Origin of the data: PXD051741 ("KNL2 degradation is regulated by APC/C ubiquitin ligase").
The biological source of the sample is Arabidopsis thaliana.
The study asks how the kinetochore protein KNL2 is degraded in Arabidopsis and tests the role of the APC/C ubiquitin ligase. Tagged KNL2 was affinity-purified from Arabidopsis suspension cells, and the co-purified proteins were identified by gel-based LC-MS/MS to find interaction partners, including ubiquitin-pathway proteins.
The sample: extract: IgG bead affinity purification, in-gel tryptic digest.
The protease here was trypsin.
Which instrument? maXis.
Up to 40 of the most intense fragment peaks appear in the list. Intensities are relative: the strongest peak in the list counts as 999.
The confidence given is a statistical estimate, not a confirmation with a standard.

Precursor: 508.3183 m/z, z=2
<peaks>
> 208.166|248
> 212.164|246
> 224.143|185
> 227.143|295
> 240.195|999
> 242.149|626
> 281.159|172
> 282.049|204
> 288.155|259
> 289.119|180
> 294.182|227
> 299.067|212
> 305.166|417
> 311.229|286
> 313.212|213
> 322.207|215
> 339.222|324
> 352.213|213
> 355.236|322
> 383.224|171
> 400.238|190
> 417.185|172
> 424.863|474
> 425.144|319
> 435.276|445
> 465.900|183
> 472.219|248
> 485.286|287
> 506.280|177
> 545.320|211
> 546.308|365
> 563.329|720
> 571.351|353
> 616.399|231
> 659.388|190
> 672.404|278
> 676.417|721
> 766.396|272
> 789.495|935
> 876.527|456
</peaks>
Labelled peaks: 676.417 (y6), 789.495 (y7), 227.143 (b2), 659.388 (y6-NH3), 322.207 (b3-H2O)
Peptide: (ac)-AIIFALVAR [very likely, 90%]
Modifications: acetylation on the N-terminus
Calculated mass: 1014.6226 Da
Bond coverage: 2 of 8
Stretches of unproven order: A1-I2, F4-R9